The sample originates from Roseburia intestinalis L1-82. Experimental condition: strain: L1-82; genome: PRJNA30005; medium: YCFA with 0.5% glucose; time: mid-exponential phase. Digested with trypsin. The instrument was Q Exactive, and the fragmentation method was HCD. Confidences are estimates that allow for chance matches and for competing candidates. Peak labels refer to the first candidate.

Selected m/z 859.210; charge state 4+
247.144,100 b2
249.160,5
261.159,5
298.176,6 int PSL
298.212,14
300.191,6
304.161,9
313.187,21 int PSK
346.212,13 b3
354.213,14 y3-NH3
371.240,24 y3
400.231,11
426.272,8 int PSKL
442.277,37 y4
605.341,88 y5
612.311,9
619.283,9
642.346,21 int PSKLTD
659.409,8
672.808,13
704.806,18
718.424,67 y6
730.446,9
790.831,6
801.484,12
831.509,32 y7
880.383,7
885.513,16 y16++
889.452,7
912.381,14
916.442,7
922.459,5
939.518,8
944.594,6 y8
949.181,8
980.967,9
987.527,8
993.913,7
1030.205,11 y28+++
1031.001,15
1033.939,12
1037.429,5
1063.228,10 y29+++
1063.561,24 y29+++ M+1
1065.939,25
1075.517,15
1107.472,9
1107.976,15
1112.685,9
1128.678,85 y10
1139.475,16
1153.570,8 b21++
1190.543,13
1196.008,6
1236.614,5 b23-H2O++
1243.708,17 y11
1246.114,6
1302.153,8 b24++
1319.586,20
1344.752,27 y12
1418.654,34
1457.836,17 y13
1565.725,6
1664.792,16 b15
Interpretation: VFVEDGEGIRTQAFDPSKLTDPSLIIYAPVR
Conf.: probable
Could also be: none found
Molecular formula: C156H245N39O48 | Calculated mass: 3432.7929 Da | Intensity explained: 62%